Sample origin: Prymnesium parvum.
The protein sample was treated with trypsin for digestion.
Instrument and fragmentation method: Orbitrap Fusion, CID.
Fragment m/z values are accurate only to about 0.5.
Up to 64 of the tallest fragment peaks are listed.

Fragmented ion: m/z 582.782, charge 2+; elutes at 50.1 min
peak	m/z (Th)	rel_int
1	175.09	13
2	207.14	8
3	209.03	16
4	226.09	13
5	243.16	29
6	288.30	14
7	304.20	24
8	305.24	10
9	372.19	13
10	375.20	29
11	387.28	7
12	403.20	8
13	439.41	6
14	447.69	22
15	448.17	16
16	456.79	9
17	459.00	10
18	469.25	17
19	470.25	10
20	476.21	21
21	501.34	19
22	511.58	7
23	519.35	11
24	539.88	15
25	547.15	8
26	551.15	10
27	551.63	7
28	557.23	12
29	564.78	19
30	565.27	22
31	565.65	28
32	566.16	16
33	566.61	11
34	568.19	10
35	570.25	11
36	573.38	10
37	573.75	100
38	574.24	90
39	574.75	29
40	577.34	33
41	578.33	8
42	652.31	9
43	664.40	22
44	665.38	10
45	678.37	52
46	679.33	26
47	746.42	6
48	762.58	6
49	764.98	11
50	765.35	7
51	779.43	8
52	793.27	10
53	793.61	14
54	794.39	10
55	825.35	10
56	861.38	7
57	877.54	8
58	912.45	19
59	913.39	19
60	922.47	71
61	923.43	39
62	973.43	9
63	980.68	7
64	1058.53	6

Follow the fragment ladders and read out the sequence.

Converting the precursor at m/z 582.782 (2+) to neutral mass gives 1163.549 Da.

y ions read from the C-terminal end; the starting point is water plus a proton (19.018):
y1 175.09: +156.07 = R
y2 288.30: +113.21 = L/I
y3 387.28: +98.98 = V
y4 501.34: +114.06 = N
y5 664.40: +163.06 = Y
y7 922.47: +258.07 = tentatively E + E
Beyond the last y ion, up to the whole peptide (MH+): 242.09 = a gap that could be E + L/I, or K/Q + N

b series from the N-terminal end, starting value H+ (1.007):
b2 243.16: +242.15 = a gap that could be E + L/I, or K/Q + N
b3 372.19: +129.03 = E
b(n) 877.54: +505.35 = residues left unassigned
MH+ minus water minus the last b ion: 269.01 = a gap that could be L/I + R

Across the two ladders, b 372.19 to the complement of y 664.40: 128.97 = E

Result: [242.15]EEYNVLR, incomplete where a mass is shown. L = Leu or Ile.

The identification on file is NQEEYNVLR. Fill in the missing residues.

242.15: NQ, 242.102 by calculation
Total: 1163.557 Da calculated, 1163.549 Da from the precursor.

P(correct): 0.99
Peaks accounted for: 573.75 precursor-H2O 2+ | 922.47 y7 | 923.43 y7 isotope | 243.16 b2 | 664.40 y5 | 501.34 y4 | 288.30 y2 | 226.09 b2-NH3 | 175.09 y1 | 372.19 b3 | 665.38 y5 isotope | 973.43 b8-NH3 | 877.54 b7 | 387.28 y3